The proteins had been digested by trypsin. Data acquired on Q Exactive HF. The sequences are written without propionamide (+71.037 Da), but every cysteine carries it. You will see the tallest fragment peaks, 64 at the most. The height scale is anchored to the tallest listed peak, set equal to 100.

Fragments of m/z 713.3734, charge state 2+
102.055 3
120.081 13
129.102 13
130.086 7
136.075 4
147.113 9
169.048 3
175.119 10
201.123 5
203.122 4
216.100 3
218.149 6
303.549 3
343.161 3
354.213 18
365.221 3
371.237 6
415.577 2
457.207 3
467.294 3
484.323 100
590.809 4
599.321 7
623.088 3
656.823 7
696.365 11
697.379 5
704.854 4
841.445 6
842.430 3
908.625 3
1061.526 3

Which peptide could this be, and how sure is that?
LDNNKELSFFAK
Confidence: 99%

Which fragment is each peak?
- 102.055: E immonium
- 120.081: F immonium
- 129.102: y1-H2O
- 130.086: y1-NH3
- 147.113: y1
- 201.123: a2
- 218.149: y2
- 343.161: b3
- 365.221: y3
- 457.207: b4
- 590.809: y10-NH3++
- 599.321: y5
- 656.823: y11++
- 704.854: parent-NH3++
- 841.445: y7
- 1061.526: b9

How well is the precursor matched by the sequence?
Calculated m/z: 713.3723; error: +1.6 ppm.

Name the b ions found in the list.
b3, b4 and b9.

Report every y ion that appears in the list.
y1, y2, y3, y5, y7 and y11.

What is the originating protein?
Isocitrate dehydrogenase [NADP] cytoplasmic (IDH1, Q9XSG3), residues 346 to 357.